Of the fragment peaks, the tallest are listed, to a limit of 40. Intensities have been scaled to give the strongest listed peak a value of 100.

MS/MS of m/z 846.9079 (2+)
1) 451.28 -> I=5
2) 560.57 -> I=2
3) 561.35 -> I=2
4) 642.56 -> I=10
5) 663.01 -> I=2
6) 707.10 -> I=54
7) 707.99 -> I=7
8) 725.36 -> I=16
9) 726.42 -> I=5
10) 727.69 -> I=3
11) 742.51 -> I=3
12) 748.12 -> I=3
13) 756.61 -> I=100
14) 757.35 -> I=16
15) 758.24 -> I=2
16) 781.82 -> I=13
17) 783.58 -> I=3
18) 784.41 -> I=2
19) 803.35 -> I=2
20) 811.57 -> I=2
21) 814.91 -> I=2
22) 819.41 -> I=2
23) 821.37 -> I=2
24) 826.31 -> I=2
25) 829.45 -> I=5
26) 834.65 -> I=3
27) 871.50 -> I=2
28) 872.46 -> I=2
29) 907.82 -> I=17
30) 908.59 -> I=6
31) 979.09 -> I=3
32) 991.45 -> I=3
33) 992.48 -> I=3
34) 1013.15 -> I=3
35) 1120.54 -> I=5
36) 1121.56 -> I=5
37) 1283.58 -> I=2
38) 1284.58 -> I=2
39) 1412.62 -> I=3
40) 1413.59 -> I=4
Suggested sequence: (tmtpro)-SLDWNAEYEVY
ID confidence: medium, 80%
Annotation: 991.45 b6; 1120.54 b7; 1412.62 b9

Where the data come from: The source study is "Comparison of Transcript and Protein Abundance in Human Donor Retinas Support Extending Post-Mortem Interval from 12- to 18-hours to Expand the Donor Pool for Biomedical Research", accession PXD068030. Organism of origin: Homo sapiens. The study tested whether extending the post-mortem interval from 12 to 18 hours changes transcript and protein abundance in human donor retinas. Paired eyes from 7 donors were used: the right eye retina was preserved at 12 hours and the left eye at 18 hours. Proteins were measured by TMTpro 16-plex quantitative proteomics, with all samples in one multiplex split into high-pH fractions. Experimental condition: material: retina (macular punch inferior to fovea); mixed in multiplex: post-mortem interval 12 h and 18 h, 7 donors; fraction: high pH fraction 21% acetonitrile. Proteolytic enzyme: trypsin. Instrument: Orbitrap Eclipse; fragmentation: CID. MS2 resolution: low (0.5 m/z tolerance).